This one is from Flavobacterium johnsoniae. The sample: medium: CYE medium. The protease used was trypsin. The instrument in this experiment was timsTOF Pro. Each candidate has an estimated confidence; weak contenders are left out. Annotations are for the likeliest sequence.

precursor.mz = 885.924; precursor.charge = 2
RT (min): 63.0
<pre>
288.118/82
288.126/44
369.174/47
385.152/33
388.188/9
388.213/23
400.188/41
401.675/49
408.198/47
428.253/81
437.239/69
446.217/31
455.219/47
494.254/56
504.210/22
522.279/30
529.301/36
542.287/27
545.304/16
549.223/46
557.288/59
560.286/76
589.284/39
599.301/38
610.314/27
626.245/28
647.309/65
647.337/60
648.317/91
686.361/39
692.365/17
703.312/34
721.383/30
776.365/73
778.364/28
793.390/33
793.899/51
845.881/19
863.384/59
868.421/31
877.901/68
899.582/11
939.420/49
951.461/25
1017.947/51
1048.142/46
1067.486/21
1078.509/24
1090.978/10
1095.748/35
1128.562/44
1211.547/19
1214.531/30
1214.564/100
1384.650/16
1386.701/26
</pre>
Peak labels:
1214.564,y10
288.118,b3
560.286,y5
776.365,y7
647.309,y6
557.288,b6
939.420,y8
369.174,b4-H2O
686.361,b7-H2O
1067.486,y9
1211.547,b11
1384.650,y12
Candidate: GETVGIFQYESPGMQK, probability 0.99
PTMs: none
Theoretical neutral mass: 1769.8294 Da
Explained intensity: 28%
Bonds covered: 8 of 15
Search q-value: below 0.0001
Residues the ladder does not order: G1-T3, G5-I6, P12-K16